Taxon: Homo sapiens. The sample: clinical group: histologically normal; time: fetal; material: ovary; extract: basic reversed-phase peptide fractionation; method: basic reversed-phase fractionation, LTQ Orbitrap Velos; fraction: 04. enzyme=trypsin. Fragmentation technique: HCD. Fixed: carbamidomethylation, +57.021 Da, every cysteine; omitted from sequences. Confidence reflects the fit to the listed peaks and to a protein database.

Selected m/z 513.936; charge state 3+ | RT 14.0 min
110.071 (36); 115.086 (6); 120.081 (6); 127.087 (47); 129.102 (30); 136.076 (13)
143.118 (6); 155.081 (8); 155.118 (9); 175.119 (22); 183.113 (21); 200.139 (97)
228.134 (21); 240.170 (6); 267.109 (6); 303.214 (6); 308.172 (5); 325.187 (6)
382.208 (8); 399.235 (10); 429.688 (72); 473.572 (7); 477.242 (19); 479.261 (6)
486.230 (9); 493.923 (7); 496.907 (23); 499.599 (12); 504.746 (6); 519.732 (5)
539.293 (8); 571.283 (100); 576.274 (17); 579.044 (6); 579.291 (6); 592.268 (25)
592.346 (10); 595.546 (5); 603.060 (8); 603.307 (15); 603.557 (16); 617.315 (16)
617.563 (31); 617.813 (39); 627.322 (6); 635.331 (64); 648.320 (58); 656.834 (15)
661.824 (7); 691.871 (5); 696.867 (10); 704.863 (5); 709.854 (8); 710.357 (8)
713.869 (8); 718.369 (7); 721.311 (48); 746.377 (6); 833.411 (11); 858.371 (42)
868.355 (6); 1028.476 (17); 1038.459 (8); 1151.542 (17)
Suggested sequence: (+43.01)-NLKLGIHEDSTNR
Estimated probability: 90%
Lower-ranked matches: NLK(+43.01)LGIHEDSTNR 10%
Elemental formula: C63H106N22O23
Calculated mass: 1538.7801 Da
Organism: Homo sapiens
Neutral mass: 1538.786 Da
Order not fixed by the main ion series: S10-N12
Marked peaks, assuming the first: [(110.071, "imm. H"), (175.119, "y1"), (267.109, "internal-HE"), (308.172, "internal-GIH"), (382.208, "b3-17"), (399.235, "b3"), (429.688, "y7(2+)"), (477.242, "y4"), (486.230, "y8(2+)"), (571.283, "y10(2+)"), (592.268, "y5"), (617.315, "b11-18(2+)"), (635.331, "y11(2+)"), (691.871, "y12(2+)"), (721.311, "y6"), (858.371, "y7"), (1028.476, "y9")]